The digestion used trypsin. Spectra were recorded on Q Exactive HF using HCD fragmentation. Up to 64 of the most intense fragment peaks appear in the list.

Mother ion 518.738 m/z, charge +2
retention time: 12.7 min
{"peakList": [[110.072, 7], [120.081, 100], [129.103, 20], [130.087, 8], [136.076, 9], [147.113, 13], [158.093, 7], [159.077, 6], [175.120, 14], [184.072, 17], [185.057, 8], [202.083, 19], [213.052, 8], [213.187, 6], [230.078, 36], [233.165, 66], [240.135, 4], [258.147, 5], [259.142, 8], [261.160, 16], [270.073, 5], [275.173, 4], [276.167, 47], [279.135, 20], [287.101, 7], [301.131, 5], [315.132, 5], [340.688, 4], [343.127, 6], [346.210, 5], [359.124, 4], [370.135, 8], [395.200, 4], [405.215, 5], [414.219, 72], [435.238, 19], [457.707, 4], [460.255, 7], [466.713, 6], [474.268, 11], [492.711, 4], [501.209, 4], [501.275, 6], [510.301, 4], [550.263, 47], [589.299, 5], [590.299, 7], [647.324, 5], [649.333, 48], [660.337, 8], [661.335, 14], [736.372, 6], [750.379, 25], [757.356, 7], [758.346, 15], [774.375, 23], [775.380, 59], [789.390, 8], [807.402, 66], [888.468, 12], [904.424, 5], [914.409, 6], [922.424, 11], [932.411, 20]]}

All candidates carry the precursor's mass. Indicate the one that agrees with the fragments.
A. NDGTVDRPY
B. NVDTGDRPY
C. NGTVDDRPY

Pick A, NDGTVDRPY.

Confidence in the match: near certain
Interpreted peaks:
136.076  immonium Y
202.083  a2
213.052  b2-17
230.078  b2
240.135  GTV-18 internal
258.147  GTV internal
270.073  b3-17
279.135  y2
287.101  b3
370.135  b4-18
395.200  y7-18^2+
435.238  y3
550.263  y4
649.333  y5
750.379  y6
758.346  b7
789.390  y7-18
807.402  y7
904.424  y8-18
922.424  y8